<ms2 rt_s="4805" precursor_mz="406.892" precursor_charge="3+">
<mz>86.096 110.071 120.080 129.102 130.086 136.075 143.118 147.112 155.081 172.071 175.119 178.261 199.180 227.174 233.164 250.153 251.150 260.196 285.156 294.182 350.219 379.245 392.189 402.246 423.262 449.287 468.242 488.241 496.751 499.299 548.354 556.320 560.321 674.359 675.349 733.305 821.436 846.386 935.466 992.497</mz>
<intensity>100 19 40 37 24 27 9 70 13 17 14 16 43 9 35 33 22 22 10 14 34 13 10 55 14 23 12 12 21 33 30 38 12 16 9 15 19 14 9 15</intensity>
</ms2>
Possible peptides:
1. ILGNFNHYLK - confident, 99%
Elemental formula: C58H87N15O14 | Explained intensity: 56% | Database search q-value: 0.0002 | Measured neutral mass: 1217.654 Da | Residues whose order the peaks leave open: none
Assigned peaks: 147.112 y(1); 260.196 y(2); 423.262 y(3); 560.321 y(4); 674.359 y(5); 821.436 y(6); 935.466 y(7); 468.242 y(7)(2+); 992.497 y(8); 496.751 y(8)(2+); 227.174 b(2); 129.102 y(1)-H2O; 130.086 y(1)-NH3; 488.241 y(8)-NH3(2+); 199.180 a(2); 172.071 int(GN); 285.156 int(LGN); 86.096 immonium L/I; 110.071 immonium H; 120.080 immonium F; 136.075 immonium Y

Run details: Experimental condition: organism: Saccharomyces cerevisiae. Proteins were proteolysed with trypsin. Note that fragmentation was by HCD.